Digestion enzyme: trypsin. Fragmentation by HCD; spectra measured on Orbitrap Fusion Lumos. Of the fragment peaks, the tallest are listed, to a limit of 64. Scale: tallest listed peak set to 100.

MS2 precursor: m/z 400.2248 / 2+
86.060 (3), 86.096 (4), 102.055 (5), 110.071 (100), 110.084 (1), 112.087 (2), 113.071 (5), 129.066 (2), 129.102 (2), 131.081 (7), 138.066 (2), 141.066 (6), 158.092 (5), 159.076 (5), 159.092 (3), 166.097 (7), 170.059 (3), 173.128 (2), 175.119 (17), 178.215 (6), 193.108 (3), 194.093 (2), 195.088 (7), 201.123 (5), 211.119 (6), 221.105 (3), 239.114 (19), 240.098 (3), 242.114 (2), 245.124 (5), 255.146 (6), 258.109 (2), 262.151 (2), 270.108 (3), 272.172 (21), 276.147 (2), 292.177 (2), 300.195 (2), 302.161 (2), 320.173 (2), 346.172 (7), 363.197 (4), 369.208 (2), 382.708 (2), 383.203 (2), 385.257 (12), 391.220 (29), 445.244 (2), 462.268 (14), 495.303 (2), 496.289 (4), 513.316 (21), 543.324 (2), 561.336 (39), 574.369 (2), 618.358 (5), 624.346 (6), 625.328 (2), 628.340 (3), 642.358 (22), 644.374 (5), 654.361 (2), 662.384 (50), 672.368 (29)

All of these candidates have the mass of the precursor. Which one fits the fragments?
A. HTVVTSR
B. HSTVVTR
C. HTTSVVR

(A)
Tally of matched b and y ions: 8 for A, 3 for B and 5 for C.

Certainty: 99%
Fragment matches: [(175.119, "y1"), (262.151, "y2"), (363.197, "y3"), (462.268, "y4"), (561.336, "y5"), (662.384, "y6"), (239.114, "b2"), (625.328, "b6"), (158.092, "y1-NH3"), (245.124, "y2-NH3"), (346.172, "y3-NH3"), (445.244, "y4-NH3"), (543.324, "y5-H2O"), (644.374, "y6-H2O"), (221.105, "b2-H2O"), (320.173, "b3-H2O"), (211.119, "a2"), (391.220, "p-H2O^2"), (173.128, "int(TV-CO)"), (201.123, "int(TV)"), (300.195, "int(TVV)"), (110.071, "immonium H"), (112.087, "immonium R-NH3")]